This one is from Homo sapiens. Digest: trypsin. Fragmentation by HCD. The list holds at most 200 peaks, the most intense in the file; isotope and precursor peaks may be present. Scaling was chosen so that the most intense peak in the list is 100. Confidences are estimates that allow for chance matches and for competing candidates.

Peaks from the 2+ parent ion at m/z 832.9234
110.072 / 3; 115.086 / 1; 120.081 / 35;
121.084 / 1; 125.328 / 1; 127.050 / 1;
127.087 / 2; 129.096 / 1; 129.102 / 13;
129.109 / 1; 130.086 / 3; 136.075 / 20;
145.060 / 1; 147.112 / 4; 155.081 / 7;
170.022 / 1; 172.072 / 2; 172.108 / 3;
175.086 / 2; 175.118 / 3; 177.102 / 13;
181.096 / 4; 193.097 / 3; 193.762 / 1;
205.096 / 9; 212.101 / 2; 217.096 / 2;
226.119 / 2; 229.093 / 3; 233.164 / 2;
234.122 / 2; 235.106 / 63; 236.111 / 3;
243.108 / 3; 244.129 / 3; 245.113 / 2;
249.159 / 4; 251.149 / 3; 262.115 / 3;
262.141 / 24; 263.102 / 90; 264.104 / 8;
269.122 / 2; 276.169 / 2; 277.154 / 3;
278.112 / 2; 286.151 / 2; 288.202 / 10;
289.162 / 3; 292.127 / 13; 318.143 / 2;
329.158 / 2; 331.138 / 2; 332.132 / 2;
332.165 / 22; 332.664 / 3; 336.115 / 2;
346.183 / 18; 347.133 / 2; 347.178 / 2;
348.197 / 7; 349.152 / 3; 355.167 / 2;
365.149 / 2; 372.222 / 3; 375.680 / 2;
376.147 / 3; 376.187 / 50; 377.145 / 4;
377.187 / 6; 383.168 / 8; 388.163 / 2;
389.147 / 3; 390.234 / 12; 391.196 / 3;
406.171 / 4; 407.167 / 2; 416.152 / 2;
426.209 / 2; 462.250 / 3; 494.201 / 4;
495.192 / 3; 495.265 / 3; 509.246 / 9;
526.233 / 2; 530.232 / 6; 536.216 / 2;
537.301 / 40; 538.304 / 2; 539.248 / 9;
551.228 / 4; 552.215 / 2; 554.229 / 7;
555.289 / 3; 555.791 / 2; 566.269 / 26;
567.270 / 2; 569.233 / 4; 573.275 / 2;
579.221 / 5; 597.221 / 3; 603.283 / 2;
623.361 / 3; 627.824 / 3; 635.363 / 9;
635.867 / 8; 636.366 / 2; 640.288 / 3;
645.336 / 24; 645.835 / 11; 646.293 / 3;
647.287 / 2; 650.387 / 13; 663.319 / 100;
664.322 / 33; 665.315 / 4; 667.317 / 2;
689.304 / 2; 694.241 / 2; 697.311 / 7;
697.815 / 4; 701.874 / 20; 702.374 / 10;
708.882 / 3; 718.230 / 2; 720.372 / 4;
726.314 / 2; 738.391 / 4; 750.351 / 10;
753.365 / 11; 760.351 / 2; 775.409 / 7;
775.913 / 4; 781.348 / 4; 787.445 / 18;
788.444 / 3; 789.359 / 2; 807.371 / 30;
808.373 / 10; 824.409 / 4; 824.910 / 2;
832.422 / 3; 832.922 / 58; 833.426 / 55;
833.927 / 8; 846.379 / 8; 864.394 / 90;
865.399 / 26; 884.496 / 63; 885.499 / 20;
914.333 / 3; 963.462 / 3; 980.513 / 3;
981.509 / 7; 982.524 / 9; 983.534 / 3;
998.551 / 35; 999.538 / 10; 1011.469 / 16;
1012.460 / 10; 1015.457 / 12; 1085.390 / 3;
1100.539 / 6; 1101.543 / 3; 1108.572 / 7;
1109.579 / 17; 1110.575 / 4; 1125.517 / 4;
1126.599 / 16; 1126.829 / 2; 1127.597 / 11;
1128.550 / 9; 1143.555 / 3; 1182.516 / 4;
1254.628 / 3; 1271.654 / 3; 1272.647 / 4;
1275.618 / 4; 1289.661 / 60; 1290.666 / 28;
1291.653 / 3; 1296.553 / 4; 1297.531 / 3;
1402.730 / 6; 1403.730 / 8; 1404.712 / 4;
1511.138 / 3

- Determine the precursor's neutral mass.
  The neutral mass is 1663.832 Da, from (m/z − 1.00728) × 2.

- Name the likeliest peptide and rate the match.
  DFIYQNPHIFKDK (0.99)

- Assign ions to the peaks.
  110.072  imm H
120.081  imm F
121.084  imm F isotope
129.102  y1-H2O+
130.086  y1-NH3+
136.075  imm Y
147.112  y1+
212.101  NP internal
235.106  a2+
236.111  a2+ isotope
243.108  QN internal
244.129  y2-H2O+
245.113  y2-NH3+
249.159  IY-CO internal
251.149  HI internal
262.141  y2+
263.102  b2+
264.104  b2+ isotope
276.169  FK internal
277.154  IY internal
292.127  YQ internal
372.222  y3-H2O+
376.187  b3+
377.187  b3+ isotope
390.234  y3+
391.196  FKD internal
406.171  YQN internal
537.301  y4+
538.304  y4+ isotope
539.248  b4+
555.289  y9-NH3++
555.791  y9-NH3++ isotope
623.361  PHIFK internal
645.336  y10++
645.835  y10++ isotope
650.387  y5+
667.317  b5+
701.874  y11++
702.374  y11++ isotope
738.391  PHIFKD internal
775.409  y12++
775.913  y12++ isotope
781.348  b6+
787.445  y6+
788.444  y6+ isotope
824.409  p-NH3++
824.910  p-NH3++ isotope
832.922  p++
833.426  p++ isotope
833.927  p++ 2nd isotope
884.496  y7+
885.499  y7+ isotope
981.509  y8-NH3+
998.551  y8+
1015.457  b8+
1108.572  y9-H2O+
1109.579  y9-NH3+
1110.575  y9-NH3+ isotope
1126.599  y9+
1127.597  y9+ isotope
1128.550  b9+
1271.654  y10-H2O+
1272.647  y10-NH3+
1275.618  b10+
1289.661  y10+
1290.666  y10+ isotope
1402.730  y11+
1403.730  y11+ isotope

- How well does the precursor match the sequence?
  The deviation from the calculated m/z of 832.9252 is -2.2 ppm.